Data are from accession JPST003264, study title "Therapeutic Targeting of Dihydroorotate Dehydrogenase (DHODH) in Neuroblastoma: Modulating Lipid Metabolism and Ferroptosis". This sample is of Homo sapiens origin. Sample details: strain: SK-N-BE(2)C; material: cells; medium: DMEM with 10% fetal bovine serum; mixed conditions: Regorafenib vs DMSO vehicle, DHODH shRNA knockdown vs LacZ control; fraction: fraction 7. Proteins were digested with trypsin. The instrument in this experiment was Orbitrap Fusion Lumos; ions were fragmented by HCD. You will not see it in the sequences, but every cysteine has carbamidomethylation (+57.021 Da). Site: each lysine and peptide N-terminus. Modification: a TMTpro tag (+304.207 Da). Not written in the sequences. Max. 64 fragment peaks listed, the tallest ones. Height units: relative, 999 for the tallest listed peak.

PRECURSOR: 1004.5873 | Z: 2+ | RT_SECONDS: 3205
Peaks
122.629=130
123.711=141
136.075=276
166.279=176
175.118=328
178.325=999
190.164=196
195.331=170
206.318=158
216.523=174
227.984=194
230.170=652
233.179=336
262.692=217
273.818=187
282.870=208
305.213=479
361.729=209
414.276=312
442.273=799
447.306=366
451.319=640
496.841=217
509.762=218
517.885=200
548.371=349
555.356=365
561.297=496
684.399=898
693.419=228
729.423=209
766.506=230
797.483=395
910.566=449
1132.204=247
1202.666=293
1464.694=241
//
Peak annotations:
451.319 y1+
693.419 y3+
442.273 b1+
555.356 b2+
684.399 b3+
797.483 b4+
910.566 b5+
1202.666 b7+
414.276 a1+
136.075 imm Y
305.213 intact tag
Proposed sequence: HLEIIYEINQK
Match confidence: confident, 99%
Mods: only the fixed ones
Share of listed intensity explained: 41%
Protein match: Glycogen phosphorylase, liver form (PYGL, P06737)
Position in protein: 400-410
Taxon: Homo sapiens